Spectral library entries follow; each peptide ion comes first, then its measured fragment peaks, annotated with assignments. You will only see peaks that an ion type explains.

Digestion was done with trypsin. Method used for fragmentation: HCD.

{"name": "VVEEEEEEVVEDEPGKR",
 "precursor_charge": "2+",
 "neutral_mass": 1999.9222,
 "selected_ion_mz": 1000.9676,
 "peaks": [[158.092,0.133,"y1-NH3"],[171.149,0.782,"a2"],[175.119,0.747,"y1"],[186.123,0.372,"internal GK"],[199.144,0.476,"b2"],[201.123,0.259,"internal VE-CO"],[229.118,0.339,"internal VE"],[231.097,0.247,"internal EE-CO"],[241.081,1.000,"internal EE-H2O"],[259.093,0.670,"internal EE"],[283.176,0.256,"internal PGK"],[328.185,0.203,"b3"],[358.161,0.302,"internal VEE"],[370.125,0.403,"internal EEE-H2O"],[388.137,0.306,"internal EEE"],[440.262,0.279,"y4-NH3"],[457.286,0.968,"y4"],[568.316,0.103,"y5-H2O"],[586.331,0.671,"y5"],[830.398,0.148,"y7"],[929.459,0.205,"y8"],[1028.546,0.163,"y9"],[1157.588,0.128,"y10"]]}
Match probability: 99%